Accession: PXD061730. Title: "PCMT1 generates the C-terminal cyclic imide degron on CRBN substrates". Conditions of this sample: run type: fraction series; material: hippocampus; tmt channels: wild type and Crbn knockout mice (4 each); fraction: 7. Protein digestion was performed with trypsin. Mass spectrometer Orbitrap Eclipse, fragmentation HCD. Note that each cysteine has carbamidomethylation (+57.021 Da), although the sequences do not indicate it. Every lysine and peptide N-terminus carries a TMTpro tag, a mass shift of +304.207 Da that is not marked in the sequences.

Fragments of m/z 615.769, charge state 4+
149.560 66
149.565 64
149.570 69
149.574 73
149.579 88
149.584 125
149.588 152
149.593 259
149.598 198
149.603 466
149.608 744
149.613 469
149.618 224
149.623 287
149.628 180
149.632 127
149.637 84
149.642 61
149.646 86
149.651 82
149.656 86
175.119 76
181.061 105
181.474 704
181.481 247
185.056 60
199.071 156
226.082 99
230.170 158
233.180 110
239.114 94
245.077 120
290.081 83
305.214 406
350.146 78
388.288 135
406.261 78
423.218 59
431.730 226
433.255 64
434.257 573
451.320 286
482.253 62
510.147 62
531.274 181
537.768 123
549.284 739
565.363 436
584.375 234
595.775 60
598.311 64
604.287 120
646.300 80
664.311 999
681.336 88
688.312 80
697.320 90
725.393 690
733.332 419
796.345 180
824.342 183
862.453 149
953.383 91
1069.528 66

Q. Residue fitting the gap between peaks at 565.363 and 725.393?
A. Measured gap 160.030 versus residue mass 160.031: a match to cysteine (C) with carbamidomethylation.

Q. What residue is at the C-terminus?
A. The residue is lysine (K).

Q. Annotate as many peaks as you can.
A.
451.320: y1
565.363: y2
725.393: y3
862.453: y4
431.730: y4^2
482.253: y5^2
604.287: y7^2
697.320: y9^2
434.257: b1
549.284: b2
664.311: b3
824.342: b4
953.383: b5
423.218: y4-17^2
537.768: y6-18^2
595.775: y7-17^2
688.312: y9-18^2
531.274: b2-18
646.300: b3-18
406.261: a1
796.345: a4
239.114: int TH
245.077: int ED
290.081: int CE
305.214: whole tag

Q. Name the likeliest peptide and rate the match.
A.
1. EDDCENGEDETHCNK, 0.99

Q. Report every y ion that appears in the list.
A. y1, y2, y3, y4, y5, y7 and y9.